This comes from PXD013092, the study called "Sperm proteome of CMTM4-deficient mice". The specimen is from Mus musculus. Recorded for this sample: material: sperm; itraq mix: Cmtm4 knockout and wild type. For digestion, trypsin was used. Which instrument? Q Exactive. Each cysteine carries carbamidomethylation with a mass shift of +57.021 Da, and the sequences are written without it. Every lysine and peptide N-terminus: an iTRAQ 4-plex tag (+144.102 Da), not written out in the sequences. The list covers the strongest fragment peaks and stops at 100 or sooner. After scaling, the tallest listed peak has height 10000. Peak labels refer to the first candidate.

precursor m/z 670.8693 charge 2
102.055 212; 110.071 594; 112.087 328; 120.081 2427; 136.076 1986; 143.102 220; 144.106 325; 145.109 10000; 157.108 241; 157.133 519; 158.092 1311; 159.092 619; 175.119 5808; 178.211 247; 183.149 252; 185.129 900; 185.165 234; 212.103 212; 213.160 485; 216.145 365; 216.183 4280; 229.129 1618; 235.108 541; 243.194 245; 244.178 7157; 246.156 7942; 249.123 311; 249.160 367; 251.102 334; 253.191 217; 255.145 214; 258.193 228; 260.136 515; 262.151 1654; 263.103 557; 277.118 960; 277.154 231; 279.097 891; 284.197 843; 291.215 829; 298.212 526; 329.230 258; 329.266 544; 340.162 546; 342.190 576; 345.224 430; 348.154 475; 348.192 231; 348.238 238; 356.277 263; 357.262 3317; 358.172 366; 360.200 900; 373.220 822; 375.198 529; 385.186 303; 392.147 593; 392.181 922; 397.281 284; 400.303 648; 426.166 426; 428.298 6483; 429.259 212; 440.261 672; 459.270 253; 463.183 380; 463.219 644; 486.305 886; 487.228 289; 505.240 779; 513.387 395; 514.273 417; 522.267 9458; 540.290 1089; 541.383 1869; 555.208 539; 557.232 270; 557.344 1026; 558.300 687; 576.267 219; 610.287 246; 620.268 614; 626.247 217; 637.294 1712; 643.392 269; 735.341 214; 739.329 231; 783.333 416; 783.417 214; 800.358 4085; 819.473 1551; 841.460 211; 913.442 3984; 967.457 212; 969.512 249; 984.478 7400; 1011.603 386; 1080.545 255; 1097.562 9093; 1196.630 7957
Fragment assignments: 175.119 is y1 | 246.156 is y2 | 375.198 is y3 | 522.267 is y4 | 637.294 is y5 | 800.358 is y6 | 913.442 is y7 | 984.478 is y8 | 1097.562 is y9 | 244.178 is b1 | 357.262 is b2 | 428.298 is b3 | 541.383 is b4 | 819.473 is b6 | 157.108 is y1-H2O | 158.092 is y1-NH3 | 229.129 is y2-NH3 | 358.172 is y3-NH3 | 505.240 is y4-NH3 | 620.268 is y5-NH3 | 783.333 is y6-NH3 | 967.457 is y8-NH3 | 1080.545 is y9-NH3 | 216.183 is a1 | 329.266 is a2 | 400.303 is a3 | 513.387 is a4 | 157.133 is int. IA-CO | 185.129 is int. IA | 235.108 is int. DF-CO | 249.123 is int. FE-CO | 249.160 is int. LY-CO | 251.102 is int. YD-CO | 263.103 is int. DF | 277.118 is int. FE | 277.154 is int. LY | 279.097 is int. YD | 298.212 is int. IAL | 348.154 is int. FEA | 348.192 is int. ALY | 392.147 is int. DFE | 392.181 is int. LYD | 426.166 is int. YDF | 463.183 is int. DFEA | 463.219 is int. ALYD | 555.208 is int. YDFE | 102.055 is immonium E | 112.087 is immonium R-NH3 | 120.081 is immonium F | 136.076 is immonium Y | 145.109 is whole tag
Proposed sequence: VIALYDFEAR - firm
PTMs: only the fixed ones
Calculated monoisotopic mass: 1339.7258 Da
Precursor mass error: -1.3 ppm
Matched intensity: 79%
Bond coverage: 9 of 9
Neutral mass: 1339.724 Da